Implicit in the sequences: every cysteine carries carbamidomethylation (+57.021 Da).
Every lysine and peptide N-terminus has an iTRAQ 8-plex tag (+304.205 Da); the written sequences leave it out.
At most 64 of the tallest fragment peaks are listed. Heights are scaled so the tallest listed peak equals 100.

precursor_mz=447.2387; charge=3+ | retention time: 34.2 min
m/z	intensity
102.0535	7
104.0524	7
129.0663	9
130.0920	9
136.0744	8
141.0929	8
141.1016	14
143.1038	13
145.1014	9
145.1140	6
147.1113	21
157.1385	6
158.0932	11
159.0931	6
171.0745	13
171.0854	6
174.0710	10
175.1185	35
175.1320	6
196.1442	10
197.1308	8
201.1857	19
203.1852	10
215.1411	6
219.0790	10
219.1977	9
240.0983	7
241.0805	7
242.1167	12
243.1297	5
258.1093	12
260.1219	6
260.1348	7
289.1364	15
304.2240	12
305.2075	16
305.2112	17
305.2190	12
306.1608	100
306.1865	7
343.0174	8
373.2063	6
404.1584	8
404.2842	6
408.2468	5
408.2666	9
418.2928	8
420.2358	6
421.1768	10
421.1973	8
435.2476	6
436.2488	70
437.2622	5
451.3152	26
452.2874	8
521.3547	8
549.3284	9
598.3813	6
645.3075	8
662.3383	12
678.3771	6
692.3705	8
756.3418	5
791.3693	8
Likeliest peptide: MLEQLDMR 99%
Mods: only the fixed ones; Elemental formula: C49[13C]7H98N15[15N]O17S2; Matched intensity: 41%
Ion assignments:
175.1185	y1
306.1608	y2
662.3383	y5
791.3693	y6
436.2488	b1
549.3284	b2
678.3771	b3
158.0932	y1-NH3
289.1364	y2-NH3
404.1584	y3-NH3
645.3075	y5-NH3
102.0535	immonium E
104.0524	immonium M
305.2112	tag ion

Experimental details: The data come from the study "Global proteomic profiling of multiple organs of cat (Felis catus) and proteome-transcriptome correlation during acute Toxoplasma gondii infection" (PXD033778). The biological source of the sample is Felis catus. Sample details: time: 7 days post-infection. Digestion: trypsin. These spectra were measured on TripleTOF 5600.